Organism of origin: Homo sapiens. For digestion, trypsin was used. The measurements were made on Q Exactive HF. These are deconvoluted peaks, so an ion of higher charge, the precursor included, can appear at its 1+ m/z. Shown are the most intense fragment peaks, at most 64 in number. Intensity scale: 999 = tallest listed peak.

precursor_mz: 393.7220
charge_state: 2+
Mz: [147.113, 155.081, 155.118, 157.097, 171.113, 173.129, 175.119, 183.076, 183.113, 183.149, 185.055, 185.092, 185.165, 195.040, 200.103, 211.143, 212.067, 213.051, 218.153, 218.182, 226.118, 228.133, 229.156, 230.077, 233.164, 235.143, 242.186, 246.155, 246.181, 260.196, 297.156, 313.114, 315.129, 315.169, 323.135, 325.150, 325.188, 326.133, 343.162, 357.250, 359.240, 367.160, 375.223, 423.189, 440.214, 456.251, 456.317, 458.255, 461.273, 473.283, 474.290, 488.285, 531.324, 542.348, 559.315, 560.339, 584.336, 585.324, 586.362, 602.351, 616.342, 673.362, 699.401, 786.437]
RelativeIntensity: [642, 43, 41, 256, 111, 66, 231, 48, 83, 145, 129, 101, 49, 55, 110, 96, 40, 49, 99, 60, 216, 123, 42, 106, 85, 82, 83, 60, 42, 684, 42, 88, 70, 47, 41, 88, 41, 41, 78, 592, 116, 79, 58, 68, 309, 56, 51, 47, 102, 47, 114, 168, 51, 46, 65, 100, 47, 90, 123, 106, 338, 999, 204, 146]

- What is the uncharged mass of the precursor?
  Taking the proton mass 1.00728 off the m/z and then multiplying by 2 gives 785.429 Da.

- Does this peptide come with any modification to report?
  The answer is no.

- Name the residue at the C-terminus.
  K, that is, lysine.

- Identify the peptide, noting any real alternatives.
  * SPQVDIK 99%

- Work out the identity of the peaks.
  260.196 y2 | 147.113 y1 | 440.214 int. PQVD | 157.097 a2 | 699.401 y6 | 786.437 parent | 474.290 y4 | 602.351 y5 | 185.092 b2 | 585.324 y5-NH3 | 242.186 y2-H2O | 343.162 int. QVD | 375.223 y3 | 584.336 y5-H2O | 325.188 int. PQV

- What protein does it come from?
  Protein AHNAK2 (AHNAK2, Q8IVF2), residues 3408 to 3414.

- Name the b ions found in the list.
  b2.